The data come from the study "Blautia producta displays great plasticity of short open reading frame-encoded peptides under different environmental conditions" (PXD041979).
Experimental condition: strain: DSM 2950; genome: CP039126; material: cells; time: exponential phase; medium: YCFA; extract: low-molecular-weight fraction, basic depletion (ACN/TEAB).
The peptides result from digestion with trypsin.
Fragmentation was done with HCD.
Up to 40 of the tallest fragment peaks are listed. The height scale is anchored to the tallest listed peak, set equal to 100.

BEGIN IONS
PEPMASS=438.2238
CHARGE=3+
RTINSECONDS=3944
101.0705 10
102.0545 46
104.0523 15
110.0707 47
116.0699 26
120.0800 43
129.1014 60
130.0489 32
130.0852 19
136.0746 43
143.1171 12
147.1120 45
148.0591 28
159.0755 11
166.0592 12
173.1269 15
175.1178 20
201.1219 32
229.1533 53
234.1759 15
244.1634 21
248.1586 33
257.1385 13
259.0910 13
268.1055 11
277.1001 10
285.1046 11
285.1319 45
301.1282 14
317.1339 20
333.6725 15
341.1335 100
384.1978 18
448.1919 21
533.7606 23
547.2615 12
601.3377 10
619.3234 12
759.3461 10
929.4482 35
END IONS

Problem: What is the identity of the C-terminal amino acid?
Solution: Lysine [K].

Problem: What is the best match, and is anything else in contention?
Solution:
* VFHYFEEITK 99%

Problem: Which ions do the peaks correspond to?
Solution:
| m/z | ion |
|---|---|
| 102.0545 | imm. E |
| 110.0707 | imm. H |
| 116.0699 | y2-NH3++ |
| 120.0800 | imm. F |
| 129.1014 | y1-H2O |
| 130.0852 | y1-NH3 |
| 136.0746 | imm. Y |
| 147.1120 | y1 |
| 248.1586 | y2 |
| 384.1978 | b3 |
| 448.1919 | internal FHY |
| 533.7606 | y8++ |
| 547.2615 | b4 |
| 619.3234 | y5 |
| 929.4482 | y7 |

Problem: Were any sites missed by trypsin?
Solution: No site was missed.

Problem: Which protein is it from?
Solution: Aminoacyl-histidine dipeptidase (GXM18_01970, A0ABX6J2Q6), residues 12 to 21.